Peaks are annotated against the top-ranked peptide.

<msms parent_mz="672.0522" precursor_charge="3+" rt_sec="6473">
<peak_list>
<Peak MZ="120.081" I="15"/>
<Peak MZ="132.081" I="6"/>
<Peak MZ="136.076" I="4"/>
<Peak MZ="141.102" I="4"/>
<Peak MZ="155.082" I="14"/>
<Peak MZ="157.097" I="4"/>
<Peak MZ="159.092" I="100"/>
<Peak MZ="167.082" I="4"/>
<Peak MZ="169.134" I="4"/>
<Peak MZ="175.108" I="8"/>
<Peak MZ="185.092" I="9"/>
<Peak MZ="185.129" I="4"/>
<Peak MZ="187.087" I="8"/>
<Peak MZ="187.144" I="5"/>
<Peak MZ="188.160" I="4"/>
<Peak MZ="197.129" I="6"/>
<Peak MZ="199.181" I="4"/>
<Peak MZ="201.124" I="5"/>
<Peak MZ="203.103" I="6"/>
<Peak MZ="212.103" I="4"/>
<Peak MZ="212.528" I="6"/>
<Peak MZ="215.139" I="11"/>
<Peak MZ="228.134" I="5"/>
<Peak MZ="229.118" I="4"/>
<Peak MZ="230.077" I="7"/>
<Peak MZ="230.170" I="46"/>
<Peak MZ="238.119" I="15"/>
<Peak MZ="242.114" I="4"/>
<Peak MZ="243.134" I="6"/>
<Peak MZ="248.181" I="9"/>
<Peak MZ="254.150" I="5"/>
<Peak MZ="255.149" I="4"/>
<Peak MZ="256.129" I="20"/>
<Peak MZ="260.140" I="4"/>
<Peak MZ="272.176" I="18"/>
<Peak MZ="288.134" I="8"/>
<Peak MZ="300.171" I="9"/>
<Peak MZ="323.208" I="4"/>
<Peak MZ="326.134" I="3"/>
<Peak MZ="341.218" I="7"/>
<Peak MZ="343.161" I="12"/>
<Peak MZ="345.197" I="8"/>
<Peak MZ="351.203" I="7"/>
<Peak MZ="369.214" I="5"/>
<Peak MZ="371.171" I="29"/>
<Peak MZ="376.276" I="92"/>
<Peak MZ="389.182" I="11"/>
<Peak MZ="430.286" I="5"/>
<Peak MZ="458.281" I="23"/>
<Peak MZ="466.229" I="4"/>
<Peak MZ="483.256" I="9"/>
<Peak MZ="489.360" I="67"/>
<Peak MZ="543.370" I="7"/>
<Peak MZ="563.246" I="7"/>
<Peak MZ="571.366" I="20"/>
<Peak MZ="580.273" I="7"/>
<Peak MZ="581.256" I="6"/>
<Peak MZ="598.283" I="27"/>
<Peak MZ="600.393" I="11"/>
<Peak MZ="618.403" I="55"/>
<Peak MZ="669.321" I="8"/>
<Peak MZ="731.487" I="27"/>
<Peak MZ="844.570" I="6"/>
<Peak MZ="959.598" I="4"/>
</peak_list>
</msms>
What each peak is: y1+ at 376.276, y2+ at 489.360, y3+ at 618.403, y4+ at 731.487, y5+ at 844.570, y6+ at 959.598, b2+ at 203.103, b3+ at 389.182, y3-H2O+ at 600.393, b2-H2O+ at 185.092, b3-H2O+ at 371.171, a2+ at 175.108, int. PG at 155.082, int. IA at 185.129, int. TL-CO at 187.144, int. TL-H2O at 197.129, int. DL-CO at 201.124, int. TL at 215.139, int. LN at 228.134, int. DL at 229.118, int. ND at 230.077, int. PGT-H2O at 238.119, int. LE at 243.134, int. PGT at 256.129, int. TW-CO at 260.140, int. WI-CO at 272.176, int. TW at 288.134, int. WI at 300.171, int. LND at 343.161, int. PGTL at 369.214, int. PGTLN at 483.256, int. PGTLND at 598.283, immonium W at 159.092, tag ion at 230.170
Peptide matches:
- TTWIAPGTLNDLLELK(+229.16) - 0.99
Formula: C90[13C]4H153N20[15N]O27; Calculated monoisotopic mass: 2013.1349 Da; Mass error: -0.1 ppm; Bonds covered: 8 of 15; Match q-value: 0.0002; From protein: Aldehyde oxidase 3 (Aox3, G3X982); Location: 241-256; Organism: Mus musculus; Order taken from the database: I4-N10

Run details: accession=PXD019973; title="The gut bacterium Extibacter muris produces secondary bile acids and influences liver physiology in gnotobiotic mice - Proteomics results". The sample originates from Mus musculus. Digested with trypsin. Data acquired on Q Exactive HF.